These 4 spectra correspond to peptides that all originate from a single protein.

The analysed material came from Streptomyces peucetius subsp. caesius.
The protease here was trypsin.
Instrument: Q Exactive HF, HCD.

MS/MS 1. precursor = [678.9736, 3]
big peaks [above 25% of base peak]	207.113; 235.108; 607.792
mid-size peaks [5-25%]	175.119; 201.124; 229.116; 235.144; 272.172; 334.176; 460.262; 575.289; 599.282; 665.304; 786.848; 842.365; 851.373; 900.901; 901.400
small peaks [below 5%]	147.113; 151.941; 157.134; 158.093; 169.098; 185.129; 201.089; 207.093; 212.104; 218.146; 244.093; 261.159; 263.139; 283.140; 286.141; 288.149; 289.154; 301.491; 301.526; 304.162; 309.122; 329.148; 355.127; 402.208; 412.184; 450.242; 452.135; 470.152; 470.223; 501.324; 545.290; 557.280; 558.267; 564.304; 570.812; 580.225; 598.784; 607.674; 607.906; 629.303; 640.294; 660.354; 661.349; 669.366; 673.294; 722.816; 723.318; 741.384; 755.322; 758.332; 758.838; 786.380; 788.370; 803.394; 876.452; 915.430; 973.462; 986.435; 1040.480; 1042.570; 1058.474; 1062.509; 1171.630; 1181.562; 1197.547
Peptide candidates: {"AYVEGADDPNAELDDRER": 0.99}
Peak assignments: 607.792 -> y(10)++, 207.113 -> a(2), 235.108 -> b(2), 786.848 -> y(14)++, 175.119 -> y(1), 851.373 -> y(15)++, 665.304 -> y(11)++, 460.262 -> y(3), 842.365 -> y(15)-H2O++, 901.400 -> y(16)++ 13C, 201.124 -> int(VE-CO), 334.176 -> b(3), 229.116 -> int(VE), 900.901 -> y(16)++, 235.144 -> int(YV-CO), 575.289 -> y(4), 599.282 -> y(10)-NH3++, 304.162 -> y(2), 212.104 -> int(PN), 286.141 -> int(VEG), 640.294 -> int(PNAELD), 558.267 -> y(4)-NH3, 412.184 -> int(PNAE), 283.140 -> int(PNA), 557.280 -> y(4)-H2O, 803.394 -> y(6), 758.838 -> y(13)++ 13C, 673.294 -> prec-NH3+++, 758.332 -> y(13)++, 722.816 -> y(12)++, 786.380 -> y(6)-NH3, 288.149 -> y(4)++, 263.139 -> int(YV), 598.784 -> y(10)-H2O++, 1197.547 -> y(10)-NH3, 402.208 -> y(6)++, 158.093 -> y(1)-NH3, 201.089 -> int(AE), 244.093 -> int(GAD)

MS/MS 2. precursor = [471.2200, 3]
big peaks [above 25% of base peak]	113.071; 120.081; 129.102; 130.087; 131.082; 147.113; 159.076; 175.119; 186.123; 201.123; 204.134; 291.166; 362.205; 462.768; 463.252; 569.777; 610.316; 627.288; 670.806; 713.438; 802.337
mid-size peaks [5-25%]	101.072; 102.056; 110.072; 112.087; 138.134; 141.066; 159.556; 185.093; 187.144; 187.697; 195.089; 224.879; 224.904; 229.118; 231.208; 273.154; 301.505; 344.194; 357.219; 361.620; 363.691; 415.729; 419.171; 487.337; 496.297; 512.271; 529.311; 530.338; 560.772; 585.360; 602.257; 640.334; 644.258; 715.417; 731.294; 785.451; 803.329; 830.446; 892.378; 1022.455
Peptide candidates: {"ASDGRDAEFTASGK": 0.99}
Peak assignments: 120.081 -> immonium F, 129.102 -> y(1)-H2O, 291.166 -> y(3), 204.134 -> y(2), 131.082 -> a(2), 569.777 -> y(11)++, 147.113 -> y(1), 362.205 -> y(4), 463.252 -> y(5), 627.288 -> y(12)++, 130.087 -> y(1)-NH3, 159.076 -> b(2), 670.806 -> y(13)++, 610.316 -> y(6), 802.337 -> b(8), 186.123 -> y(2)-H2O, 602.257 -> b(6), 560.772 -> y(11)-H2O++, 344.194 -> y(4)-H2O, 102.056 -> immonium E, 273.154 -> y(3)-H2O, 112.087 -> immonium R-NH3, 141.066 -> b(2)-H2O

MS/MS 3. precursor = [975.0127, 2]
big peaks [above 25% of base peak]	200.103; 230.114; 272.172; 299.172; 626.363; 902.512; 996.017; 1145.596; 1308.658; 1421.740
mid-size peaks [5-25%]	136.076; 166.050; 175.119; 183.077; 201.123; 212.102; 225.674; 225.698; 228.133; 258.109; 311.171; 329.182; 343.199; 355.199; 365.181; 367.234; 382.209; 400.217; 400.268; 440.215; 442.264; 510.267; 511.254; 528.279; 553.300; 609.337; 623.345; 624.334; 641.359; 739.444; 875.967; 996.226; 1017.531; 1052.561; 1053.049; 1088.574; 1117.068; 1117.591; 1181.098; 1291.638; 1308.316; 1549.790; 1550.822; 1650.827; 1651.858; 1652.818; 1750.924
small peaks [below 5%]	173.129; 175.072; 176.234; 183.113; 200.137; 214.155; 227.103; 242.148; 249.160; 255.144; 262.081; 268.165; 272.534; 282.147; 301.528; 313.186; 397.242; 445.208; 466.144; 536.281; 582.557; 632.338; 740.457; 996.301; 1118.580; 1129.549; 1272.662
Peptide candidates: {"AQVTQLYGADYLPEKPR": 0.99}
Peak assignments: 1145.596 -> y(10), 1308.658 -> y(11), 200.103 -> b(2), 626.363 -> y(5), 1421.740 -> y(12), 902.512 -> y(7), 272.172 -> y(2), 230.114 -> int(TQ), 299.172 -> b(3), 183.077 -> b(2)-NH3, 400.268 -> y(3), 311.171 -> int(QVT-H2O), 1017.531 -> y(8), 1088.574 -> y(9), 1549.790 -> y(13), 329.182 -> int(QVT), 355.199 -> int(PEK), 343.199 -> int(TQL), 201.123 -> int(VT), 641.359 -> b(6), 382.209 -> b(4)-H2O, 739.444 -> y(6), 175.119 -> y(1), 528.279 -> b(5), 510.267 -> b(5)-H2O, 400.217 -> b(4), 624.334 -> b(6)-NH3, 1291.638 -> y(11)-NH3, 609.337 -> y(5)-NH3, 511.254 -> b(5)-NH3, 228.133 -> int(QV), 212.102 -> int(TQ-H2O), 442.264 -> int(VTQL), 623.345 -> b(6)-H2O, 136.076 -> immonium Y, 183.113 -> int(VT-H2O), 282.147 -> b(3)-NH3, 255.144 -> y(2)-NH3, 536.281 -> y(9)-NH3++, 242.148 -> int(QL), 214.155 -> int(QL-CO), 227.103 -> int(PE), 173.129 -> int(VT-CO), 200.137 -> int(QV-CO)

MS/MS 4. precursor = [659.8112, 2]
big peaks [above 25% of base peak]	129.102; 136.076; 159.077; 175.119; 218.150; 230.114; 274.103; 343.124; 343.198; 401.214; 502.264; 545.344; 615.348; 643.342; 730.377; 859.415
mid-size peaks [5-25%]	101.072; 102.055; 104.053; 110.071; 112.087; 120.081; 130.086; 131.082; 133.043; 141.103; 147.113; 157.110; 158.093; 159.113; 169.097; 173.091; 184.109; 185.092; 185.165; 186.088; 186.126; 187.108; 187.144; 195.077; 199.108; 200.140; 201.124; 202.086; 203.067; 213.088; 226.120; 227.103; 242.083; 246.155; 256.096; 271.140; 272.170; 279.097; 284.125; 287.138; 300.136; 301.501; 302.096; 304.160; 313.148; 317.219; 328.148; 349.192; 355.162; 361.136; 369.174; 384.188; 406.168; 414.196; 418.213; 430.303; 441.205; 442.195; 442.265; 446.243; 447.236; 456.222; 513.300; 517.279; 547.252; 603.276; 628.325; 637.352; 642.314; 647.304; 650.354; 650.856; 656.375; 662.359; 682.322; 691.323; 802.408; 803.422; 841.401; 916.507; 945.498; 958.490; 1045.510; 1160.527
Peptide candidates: {"TGDSVEDITPER": 0.99}
Peak assignments: 859.415 -> y(7), 175.119 -> y(1), 615.348 -> y(5), 401.214 -> y(3), 730.377 -> y(6), 502.264 -> y(4), 343.124 -> b(4)-H2O, 274.103 -> b(3), 159.077 -> b(2), 958.490 -> y(8), 384.188 -> y(3)-NH3, 1045.510 -> y(9), 361.136 -> b(4), 131.082 -> a(2), 158.093 -> y(1)-NH3, 102.055 -> immonium E, 442.195 -> b(5)-H2O, 841.401 -> y(7)-H2O, 287.138 -> y(2)-NH3, 328.148 -> int(TPE), 157.110 -> y(1)-H2O, 112.087 -> immonium R-NH3, 304.160 -> y(2), 256.096 -> b(3)-H2O, 1160.527 -> y(10)

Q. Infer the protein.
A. DNA topoisomerase 1 (topA, A0ABY6I9D3).

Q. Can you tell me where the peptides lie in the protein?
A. AQVTQLYGADYLPEKPR (352-368), ASDGRDAEFTASGK (435-448), AYVEGADDPNAELDDRER (458-475), TGDSVEDITPER (861-872).

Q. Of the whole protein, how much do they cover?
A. 6% coverage, from 61 of 941 residues.